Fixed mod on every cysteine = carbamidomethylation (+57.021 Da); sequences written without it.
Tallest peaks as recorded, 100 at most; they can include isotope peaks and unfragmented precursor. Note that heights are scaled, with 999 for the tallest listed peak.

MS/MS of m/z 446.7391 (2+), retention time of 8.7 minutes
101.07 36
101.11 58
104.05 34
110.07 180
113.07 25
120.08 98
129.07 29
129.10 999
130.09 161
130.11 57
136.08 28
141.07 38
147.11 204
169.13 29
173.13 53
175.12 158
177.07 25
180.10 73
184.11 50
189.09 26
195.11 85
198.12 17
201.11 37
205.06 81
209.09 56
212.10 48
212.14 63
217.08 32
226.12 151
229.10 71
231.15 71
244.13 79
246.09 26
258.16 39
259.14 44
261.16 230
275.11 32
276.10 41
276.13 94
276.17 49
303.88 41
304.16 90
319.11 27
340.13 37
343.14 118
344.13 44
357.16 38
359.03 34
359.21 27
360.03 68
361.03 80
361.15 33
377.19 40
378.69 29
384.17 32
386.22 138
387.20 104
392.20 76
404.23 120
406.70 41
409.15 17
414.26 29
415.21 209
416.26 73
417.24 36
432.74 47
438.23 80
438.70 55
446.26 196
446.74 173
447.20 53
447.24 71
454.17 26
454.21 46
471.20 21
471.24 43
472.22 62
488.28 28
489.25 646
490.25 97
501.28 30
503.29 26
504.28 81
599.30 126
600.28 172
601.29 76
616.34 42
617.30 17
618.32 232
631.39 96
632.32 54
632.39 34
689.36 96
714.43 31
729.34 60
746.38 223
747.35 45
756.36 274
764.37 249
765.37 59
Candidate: KFQPMNK
Match probability: 0.99
Precursor error: -0.0 ppm; Explained intensity: 52%; Protein match: Sperm-associated antigen 7 (SPAG7, O75391); Position in protein: 69-75; Precursor neutral mass: 891.464 Da; Residues the ladder does not order: none
Assignments: Imm-Q 101.07; a1 101.11; Imm-M 104.05; Imm-F 120.08; y1-18 129.10; y1-17 130.09; y1-18 M+1 130.11; y1 147.11; y2-17 244.13; b2-18 258.16; b2-17 259.14; y2 261.16; b2 276.17; int(PMN) 343.14; int(QPM) 357.16; b3-18 386.22; b3-17 387.20; y3 392.20; b3 404.23; p-17^2+ 438.23; p^2+ 446.74; p^2+ M+1 447.24; int(QPMN) 471.20; y4-18 471.24; y4-17 472.22; y4 489.25; y4 M+1 490.25; b4 501.28; y5-17 600.28; y5-17 M+1 601.29; y5 617.30; b5 632.32; b6-17 729.34; y6-17 747.35; y6 764.37; y6 M+1 765.37
Probable co-eluting peptide: M[Oxidation]GANSLER [z=2] - y1 175.12; b2 205.06; b3 276.10; y2 304.16; y3 417.24; y4 504.28; y5 618.32; y6 689.36; y7 746.38

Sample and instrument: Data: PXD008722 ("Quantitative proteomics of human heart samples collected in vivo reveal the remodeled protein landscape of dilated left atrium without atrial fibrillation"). Sample species: Homo sapiens. Recorded for this sample: material: right atrium biopsy; clinical group: mitral valve regurgitation; fraction: 6. Enzymatic digestion was performed using trypsin. For these measurements the instrument was Q Exactive and fragmentation was done by HCD.